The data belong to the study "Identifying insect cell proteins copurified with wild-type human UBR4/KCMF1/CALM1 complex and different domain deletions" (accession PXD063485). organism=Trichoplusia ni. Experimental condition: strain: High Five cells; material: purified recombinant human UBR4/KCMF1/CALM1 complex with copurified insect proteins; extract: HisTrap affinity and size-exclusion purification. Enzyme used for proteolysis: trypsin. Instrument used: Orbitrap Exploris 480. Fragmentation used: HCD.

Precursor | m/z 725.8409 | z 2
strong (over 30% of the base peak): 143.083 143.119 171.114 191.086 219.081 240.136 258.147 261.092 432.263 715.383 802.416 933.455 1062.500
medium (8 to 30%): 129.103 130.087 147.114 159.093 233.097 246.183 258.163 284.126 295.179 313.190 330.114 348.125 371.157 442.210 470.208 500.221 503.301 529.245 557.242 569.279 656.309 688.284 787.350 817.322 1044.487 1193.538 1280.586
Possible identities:
- GLSMEMSPDAWVK (0.99)
PTMs: none
Mass error: +2.8 ppm
Explained intensity: 88%
Cleavages seen: 10 of 12
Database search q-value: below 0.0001
Protein match: Zinc finger protein chinmo-like isoform X1 (LOC113493138, A0A7E5VES0)
Species: Trichoplusia ni
Ion assignments: y1-H2O 129.103, y1-NH3 130.087, a2 143.119, y1 147.114, W immonium 159.093, b2 171.114, SM-CO internal 191.086, SM internal 219.081, ME-CO internal 233.097, b3-H2O 240.136, y2 246.183, b3 258.147, ME internal 261.092, PDA internal 284.126, SME-H2O internal 330.114, SME internal 348.125, SPDA internal 371.157, y3 432.263, PDAW internal 470.208, b5-H2O 500.221, y4 503.301, PDAWV internal 569.279, y6 715.383, y7 802.416, y8 933.455, y9-H2O 1044.487, y9 1062.500, y10 1193.538, y11 1280.586